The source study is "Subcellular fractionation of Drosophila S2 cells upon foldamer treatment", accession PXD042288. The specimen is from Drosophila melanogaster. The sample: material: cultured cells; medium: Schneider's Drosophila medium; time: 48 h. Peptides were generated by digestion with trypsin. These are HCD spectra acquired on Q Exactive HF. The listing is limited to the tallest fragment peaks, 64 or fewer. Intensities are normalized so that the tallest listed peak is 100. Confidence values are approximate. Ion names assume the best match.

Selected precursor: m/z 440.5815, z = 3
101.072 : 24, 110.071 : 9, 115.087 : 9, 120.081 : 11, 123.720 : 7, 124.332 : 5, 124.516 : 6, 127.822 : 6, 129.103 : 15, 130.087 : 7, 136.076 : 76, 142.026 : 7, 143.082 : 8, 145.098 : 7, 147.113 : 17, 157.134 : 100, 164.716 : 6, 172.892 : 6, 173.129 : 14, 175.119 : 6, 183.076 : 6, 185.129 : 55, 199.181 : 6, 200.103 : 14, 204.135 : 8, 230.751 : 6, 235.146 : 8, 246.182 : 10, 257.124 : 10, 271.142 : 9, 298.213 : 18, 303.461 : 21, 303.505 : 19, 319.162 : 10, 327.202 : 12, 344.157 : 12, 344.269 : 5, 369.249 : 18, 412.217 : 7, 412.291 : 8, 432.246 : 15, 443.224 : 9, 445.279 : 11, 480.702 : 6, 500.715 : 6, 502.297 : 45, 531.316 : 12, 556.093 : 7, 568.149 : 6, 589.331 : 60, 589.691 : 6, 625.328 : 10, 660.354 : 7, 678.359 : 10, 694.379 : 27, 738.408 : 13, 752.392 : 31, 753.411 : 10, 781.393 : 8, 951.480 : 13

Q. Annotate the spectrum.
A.
  101.072 imm. Q
  115.087 int. AA-CO
  129.103 y_1-H2O
  130.087 y_1-NH3
  136.076 imm. Y
  143.082 int. AA
  147.113 y_1
  157.134 a_2
  185.129 b_2
  200.103 int. AQ
  246.182 y_2
  257.124 int. GAQ
  271.142 int. AAQ
  298.213 b_3
  344.157 int. SGAQ
  369.249 b_4
  445.279 y_4
  502.297 y_5
  589.331 y_6
  752.392 y_7
  951.480 y_9

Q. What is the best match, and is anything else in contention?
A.
- ALIAAQYSGAQVK | near certain, 99%

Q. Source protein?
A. Elongation factor 1-gamma (eEF1gamma, Q9NJH0), residues 18 to 30.

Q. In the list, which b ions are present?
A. b2, b3 and b4.